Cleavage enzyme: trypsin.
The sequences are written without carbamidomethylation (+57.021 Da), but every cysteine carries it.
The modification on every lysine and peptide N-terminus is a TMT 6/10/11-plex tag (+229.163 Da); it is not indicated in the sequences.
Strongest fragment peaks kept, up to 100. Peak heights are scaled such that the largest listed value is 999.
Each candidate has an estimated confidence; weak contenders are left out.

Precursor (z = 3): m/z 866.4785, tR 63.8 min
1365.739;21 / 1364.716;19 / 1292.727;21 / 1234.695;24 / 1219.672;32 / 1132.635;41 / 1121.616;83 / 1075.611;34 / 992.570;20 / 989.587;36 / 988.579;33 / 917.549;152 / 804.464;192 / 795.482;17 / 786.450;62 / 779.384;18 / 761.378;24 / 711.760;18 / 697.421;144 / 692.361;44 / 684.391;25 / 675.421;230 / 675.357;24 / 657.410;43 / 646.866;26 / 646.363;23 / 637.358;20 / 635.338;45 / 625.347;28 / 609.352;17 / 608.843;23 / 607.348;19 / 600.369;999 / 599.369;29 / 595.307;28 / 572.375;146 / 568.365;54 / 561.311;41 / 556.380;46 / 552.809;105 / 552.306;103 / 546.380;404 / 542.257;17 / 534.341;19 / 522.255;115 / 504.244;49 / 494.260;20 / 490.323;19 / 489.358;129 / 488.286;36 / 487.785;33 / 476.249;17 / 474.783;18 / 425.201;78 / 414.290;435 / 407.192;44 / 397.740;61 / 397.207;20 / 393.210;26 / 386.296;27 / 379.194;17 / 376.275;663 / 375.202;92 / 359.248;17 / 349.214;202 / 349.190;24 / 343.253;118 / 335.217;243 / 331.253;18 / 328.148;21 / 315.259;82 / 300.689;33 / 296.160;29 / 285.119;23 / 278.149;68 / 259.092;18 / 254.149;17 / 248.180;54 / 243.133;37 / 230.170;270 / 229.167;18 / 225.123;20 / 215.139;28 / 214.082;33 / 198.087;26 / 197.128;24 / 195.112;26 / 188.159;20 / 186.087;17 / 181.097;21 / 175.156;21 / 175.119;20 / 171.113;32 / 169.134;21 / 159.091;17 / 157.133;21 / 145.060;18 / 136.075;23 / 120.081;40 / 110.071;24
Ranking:
* IAWPPPTELGSSGSALEEGIK (confidence 0.99)
Chemical formula: C112[13C]8H191N25[15N]2O36; Theoretical neutral mass: 2596.4154 Da; Bonds covered: 17 of 20; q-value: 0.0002; Organism: Homo sapiens; Neutral mass: 2596.414 Da
Peak annotations: 145.060 GS internal; 159.091 W immonium; 171.113 LG internal; 195.112 PP internal; 215.139 EL-CO internal; 225.123 EL-H2O internal; 230.170 cleaved tag; 243.133 EL internal; 259.092 EE internal; 278.149 PPT-H2O internal; 296.160 PPT internal; 315.259 a1; 328.148 PTE internal; 343.253 b1; 359.248 y1-NH3; 376.275 y1; 386.296 a2; 393.210 PPPT internal; 414.290 b2; 425.201 PPTE internal; 489.358 y2; 522.255 PPPTE internal; 546.380 y3; 572.375 a3; 595.307 PPTELG internal; 600.369 b3; 635.338 PPPTEL internal; 657.410 y4-H2O; 675.421 y4; 697.421 b4; 786.450 y5-H2O; 804.464 y5; 917.549 y6; 988.579 y7; 989.587 y7 M+1; 992.570 b7; 1075.611 y8; 1121.616 b8; 1132.635 y9; 1219.672 y10; 1234.695 b9